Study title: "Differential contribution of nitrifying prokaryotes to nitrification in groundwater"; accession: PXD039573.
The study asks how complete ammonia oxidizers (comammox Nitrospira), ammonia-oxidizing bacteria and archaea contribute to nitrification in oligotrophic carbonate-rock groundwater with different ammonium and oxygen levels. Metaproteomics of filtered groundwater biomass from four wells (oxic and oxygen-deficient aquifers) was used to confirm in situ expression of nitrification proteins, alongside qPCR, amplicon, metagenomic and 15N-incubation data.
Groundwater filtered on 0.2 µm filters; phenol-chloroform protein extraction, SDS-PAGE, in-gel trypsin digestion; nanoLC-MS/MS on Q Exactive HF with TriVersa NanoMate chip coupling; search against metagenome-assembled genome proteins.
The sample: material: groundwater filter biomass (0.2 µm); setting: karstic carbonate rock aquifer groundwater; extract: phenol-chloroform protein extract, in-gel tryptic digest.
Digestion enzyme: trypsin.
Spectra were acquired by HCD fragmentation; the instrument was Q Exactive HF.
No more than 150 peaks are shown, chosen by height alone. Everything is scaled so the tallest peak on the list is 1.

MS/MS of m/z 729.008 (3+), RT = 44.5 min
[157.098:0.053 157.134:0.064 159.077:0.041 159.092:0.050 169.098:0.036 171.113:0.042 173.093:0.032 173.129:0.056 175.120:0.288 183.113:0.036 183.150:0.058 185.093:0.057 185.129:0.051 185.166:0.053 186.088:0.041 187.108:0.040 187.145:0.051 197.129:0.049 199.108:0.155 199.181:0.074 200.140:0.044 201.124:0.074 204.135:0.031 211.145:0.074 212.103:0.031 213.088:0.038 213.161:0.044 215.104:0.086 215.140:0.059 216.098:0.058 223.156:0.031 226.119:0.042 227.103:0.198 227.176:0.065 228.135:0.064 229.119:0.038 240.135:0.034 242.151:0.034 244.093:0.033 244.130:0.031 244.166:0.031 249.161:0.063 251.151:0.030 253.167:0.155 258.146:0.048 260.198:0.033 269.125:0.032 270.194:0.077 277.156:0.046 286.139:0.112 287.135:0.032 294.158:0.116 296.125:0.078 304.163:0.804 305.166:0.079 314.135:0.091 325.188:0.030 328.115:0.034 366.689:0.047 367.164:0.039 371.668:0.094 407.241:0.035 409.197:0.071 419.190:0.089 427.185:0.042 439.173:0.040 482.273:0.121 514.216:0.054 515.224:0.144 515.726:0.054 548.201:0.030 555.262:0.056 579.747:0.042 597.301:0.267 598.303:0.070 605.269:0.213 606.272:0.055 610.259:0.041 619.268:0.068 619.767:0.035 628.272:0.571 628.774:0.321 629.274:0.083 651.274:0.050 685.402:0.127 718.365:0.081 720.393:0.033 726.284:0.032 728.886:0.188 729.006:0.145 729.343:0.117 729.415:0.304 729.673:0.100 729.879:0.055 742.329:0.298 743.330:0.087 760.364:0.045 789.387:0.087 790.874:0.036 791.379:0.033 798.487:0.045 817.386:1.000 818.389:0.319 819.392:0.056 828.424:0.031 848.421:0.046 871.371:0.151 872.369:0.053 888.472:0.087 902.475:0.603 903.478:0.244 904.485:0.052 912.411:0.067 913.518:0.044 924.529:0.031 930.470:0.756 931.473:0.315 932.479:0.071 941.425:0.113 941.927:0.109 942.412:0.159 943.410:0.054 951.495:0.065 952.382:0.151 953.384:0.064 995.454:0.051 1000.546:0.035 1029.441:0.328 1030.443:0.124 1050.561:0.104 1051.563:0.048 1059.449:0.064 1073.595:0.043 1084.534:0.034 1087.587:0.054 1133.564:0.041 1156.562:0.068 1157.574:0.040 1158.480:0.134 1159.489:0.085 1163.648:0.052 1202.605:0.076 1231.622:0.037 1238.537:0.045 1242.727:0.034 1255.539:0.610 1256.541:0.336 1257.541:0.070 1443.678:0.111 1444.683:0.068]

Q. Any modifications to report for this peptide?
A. Nope.

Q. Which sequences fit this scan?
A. IRPDDYGIPESAEHWDER
Reliability: high

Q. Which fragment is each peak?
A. y1 175.120, y2 304.163, y3 419.190, y4 605.269, y5 742.329, y5^2 371.668, y6 871.371, y7 942.412, y8 1029.441, y8^2 515.224, y9 1158.480, y9^2 579.747, y10 1255.539, y10^2 628.272, b2 270.194, b4 482.273, b5 597.301, b6 760.364, b7 817.386, b7^2 409.197, b8 930.470, b10 1156.562, b13 1443.678, b14^2 790.874, b16^2 941.425, y2-NH3 287.135, y6-H2O^2 427.185, y10-H2O^2 619.268, b2-NH3 253.167, a7 789.387, a8 902.475, parent^3 729.006, int SA 159.077, int GI 171.113, int IP-CO 183.150, int PD-CO 185.093, int PE-CO 199.108, int IP 211.145, int PD 213.088, int PE 227.103, int PES-H2O 296.125, int PES 314.135, int PDD 328.115, int HWD 439.173, int PESAE 514.216, int PDDYG 548.201, int PESAEH 651.274, imm. W 159.092, y2 13C 305.166, y8^2 13C 515.726, b5 13C 598.303, y4 13C 606.272, y10-H2O^2 13C 619.767, y10^2 13C 628.774, y10^2 13C2 629.274, parent^3 13C 729.343, parent^3 13C2 729.673, y5 13C 743.330, b14^2 13C 791.379, b7 13C 818.389, b7 13C2 819.392, y6 13C 872.369, a8 13C 903.478, a8 13C2 904.485, b8 13C 931.473, b8 13C2 932.479, b16^2 13C 941.927, y7 13C 943.410, y8 13C 1030.443, b10 13C 1157.574, y9 13C 1159.489, y10 13C 1256.541, y10 13C2 1257.541, b13 13C 1444.683

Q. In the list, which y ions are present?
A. y1, y2, y3, y4, y5, y6, y7, y8, y9 and y10.

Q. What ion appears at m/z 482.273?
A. Identity of m/z 482.273: b4 - the first 4 residues (IRPD), charge 1+.

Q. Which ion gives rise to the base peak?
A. Identity of m/z 817.386: b7 - the first 7 residues (IRPDDYG), charge 1+.